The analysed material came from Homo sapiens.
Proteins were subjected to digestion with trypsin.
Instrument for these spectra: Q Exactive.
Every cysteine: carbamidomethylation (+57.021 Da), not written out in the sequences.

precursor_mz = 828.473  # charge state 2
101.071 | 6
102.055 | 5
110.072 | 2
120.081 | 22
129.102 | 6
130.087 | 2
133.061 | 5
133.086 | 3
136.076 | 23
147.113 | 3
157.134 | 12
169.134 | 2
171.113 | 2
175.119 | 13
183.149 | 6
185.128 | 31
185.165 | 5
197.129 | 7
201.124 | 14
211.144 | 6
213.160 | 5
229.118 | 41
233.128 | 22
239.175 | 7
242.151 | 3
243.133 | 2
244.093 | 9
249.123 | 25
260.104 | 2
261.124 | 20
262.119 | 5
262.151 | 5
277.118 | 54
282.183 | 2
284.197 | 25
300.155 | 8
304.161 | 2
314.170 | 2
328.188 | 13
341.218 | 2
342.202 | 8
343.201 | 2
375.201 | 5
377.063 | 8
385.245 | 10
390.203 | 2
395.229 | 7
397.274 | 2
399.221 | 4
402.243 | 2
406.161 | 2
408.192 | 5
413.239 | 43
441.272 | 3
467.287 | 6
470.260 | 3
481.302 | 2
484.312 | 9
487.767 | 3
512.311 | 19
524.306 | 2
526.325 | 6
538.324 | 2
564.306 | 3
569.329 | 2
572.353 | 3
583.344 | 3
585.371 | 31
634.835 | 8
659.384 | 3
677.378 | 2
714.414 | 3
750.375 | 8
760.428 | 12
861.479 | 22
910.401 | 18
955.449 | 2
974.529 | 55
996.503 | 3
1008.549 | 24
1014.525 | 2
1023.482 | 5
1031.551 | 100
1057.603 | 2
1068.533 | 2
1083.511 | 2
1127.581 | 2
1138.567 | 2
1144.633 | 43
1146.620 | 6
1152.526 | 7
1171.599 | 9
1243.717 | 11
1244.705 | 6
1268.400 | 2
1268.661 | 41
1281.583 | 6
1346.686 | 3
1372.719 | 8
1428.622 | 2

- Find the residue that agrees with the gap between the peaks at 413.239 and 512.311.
  A gap of 99.072 fits valine (V), residue mass 99.068.

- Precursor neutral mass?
  The value is 1654.931 Da, the product of (m/z − 1.00728) and 2.

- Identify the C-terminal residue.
  Arginine, written R.

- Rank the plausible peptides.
  ALVEVLGPYEPLLSR
Reliability: secure

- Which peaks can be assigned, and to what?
  102.055: imm. E, 136.076: imm. Y, 157.134: a2, 171.113: internal-LG, 175.119: y1, 183.149: internal-PL-CO, 185.128: b2, 185.165: internal-LV-CO, 201.124: internal-LS, 211.144: internal-PL, 213.160: internal-LV, 229.118: internal-VE, 233.128: internal-PY-CO, 261.124: internal-PY, 262.151: y2, 284.197: b3, 328.188: internal-VEV, 342.202: internal-LVE, 385.245: a4, 395.229: b4-H2O, 399.221: internal-EVLG, 413.239: b4, 441.272: internal-LVEV, 484.312: a5, 487.767: y8²⁺, 512.311: b5, 564.306: y10-NH3²⁺, 585.371: y5, 714.414: y6, 974.529: y8, 1014.525: y9-NH3, 1031.551: y9, 1144.633: y10
Probably mixed in: FEIPYFTTSGIQVR, 2+, precursor 829.43. Ions: 277.118: b2, 390.203: b3, 402.243: y3, 572.353: y5, 659.384: y6, 760.428: y7, 861.479: y8, 1008.549: y9, 1268.661: y11